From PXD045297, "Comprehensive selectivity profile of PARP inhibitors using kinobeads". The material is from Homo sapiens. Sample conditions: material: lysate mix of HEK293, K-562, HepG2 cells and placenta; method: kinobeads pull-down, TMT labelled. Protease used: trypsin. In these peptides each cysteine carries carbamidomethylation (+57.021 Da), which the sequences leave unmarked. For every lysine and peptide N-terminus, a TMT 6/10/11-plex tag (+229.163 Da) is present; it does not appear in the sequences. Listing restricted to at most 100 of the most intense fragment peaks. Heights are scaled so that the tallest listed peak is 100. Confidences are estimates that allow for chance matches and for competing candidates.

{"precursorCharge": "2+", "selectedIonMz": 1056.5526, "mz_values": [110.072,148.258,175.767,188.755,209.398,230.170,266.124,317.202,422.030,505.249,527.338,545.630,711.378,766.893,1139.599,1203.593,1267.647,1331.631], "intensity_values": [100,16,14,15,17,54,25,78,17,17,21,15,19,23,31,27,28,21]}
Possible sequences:
  SPIM[Oxidation]QGNTEQHQLALIS: 0.85
  other: 0.15
Monoisotopic mass: 2111.0884 Da
Mass error: +1.1 ppm
Intensity explained: 71%
Protein: Cyclin-dependent kinase 9 (CDK9, P50750)
Protein positions: 226-242
Organism: Homo sapiens
Specificity: one end was not made by the enzyme
Identified fragments: 1139.599 y10 | 317.202 b1 | 527.338 b3 | 1203.593 b9 | 1331.631 b10 | 1267.647 b10-CH4SO | 266.124 internal QH | 110.072 Imm-H | 230.170 intact tag